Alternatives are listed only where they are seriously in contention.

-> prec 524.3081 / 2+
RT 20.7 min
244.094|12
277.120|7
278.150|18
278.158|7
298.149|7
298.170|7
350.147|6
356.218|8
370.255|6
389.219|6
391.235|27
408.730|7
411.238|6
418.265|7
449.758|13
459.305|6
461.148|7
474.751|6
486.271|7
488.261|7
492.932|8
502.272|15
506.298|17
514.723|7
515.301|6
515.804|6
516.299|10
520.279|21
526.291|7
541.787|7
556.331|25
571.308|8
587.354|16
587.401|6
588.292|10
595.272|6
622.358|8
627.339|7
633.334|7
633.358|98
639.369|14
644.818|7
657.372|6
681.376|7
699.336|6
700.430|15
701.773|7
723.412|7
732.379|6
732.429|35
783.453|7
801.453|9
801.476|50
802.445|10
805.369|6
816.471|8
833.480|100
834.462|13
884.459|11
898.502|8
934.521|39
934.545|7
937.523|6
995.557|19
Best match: ITTVLELMK
Confidence in the match: 99%
Chemical formula: C47H86N10O14S | Monoisotopic mass: 1046.6046 Da | Precursor error: -2.8 ppm | Backbone bonds with an ion: 7 of 8 | Source protein: Peroxisomal biogenesis factor 8 (PEX8, P53248) | Location: 358-366 | Observed mass: 1046.602 Da
Ion assignments:
244.094|12 (n/a)
277.120|7 (n/a)
278.150|18 (y2)
278.158|7 (n/a)
298.149|7 (n/a)
298.170|7 (b3-H2O)
350.147|6 (n/a)
356.218|8 (LEL internal)
370.255|6 (n/a)
389.219|6 (n/a)
391.235|27 (y3)
408.730|7 (y7-NH3^2)
411.238|6 (n/a)
418.265|7 (n/a)
449.758|13 (n/a)
459.305|6 (n/a)
461.148|7 (n/a)
474.751|6 (n/a)
486.271|7 (n/a)
488.261|7 (n/a)
492.932|8 (n/a)
502.272|15 (y4-H2O)
506.298|17 (n/a)
514.723|7 (n/a)
515.301|6 (p-H2O^2)
515.804|6 (p-NH3^2)
516.299|10 (n/a)
520.279|21 (y4)
526.291|7 (n/a)
541.787|7 (n/a)
556.331|25 (n/a)
571.308|8 (n/a)
587.354|16 (n/a)
587.401|6 (n/a)
588.292|10 (n/a)
595.272|6 (n/a)
622.358|8 (n/a)
627.339|7 (n/a)
633.334|7 (n/a)
633.358|98 (y5)
639.369|14 (b6-H2O)
644.818|7 (n/a)
657.372|6 (b6)
681.376|7 (n/a)
699.336|6 (n/a)
700.430|15 (n/a)
701.773|7 (n/a)
723.412|7 (n/a)
732.379|6 (n/a)
732.429|35 (y6)
783.453|7 (n/a)
801.453|9 (n/a)
801.476|50 (n/a)
802.445|10 (n/a)
805.369|6 (n/a)
816.471|8 (n/a)
833.480|100 (y7)
834.462|13 (n/a)
884.459|11 (n/a)
898.502|8 (n/a)
934.521|39 (y8)
934.545|7 (n/a)
937.523|6 (n/a)
995.557|19 (n/a)

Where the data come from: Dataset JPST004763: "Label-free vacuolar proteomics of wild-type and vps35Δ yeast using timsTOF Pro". Species: Saccharomyces cerevisiae. Sample details: strain: BY4741; material: isolated vacuoles; genotype: vps35 deletion; time: stationary phase. Digestion: trypsin. Acquired on timsTOF Pro.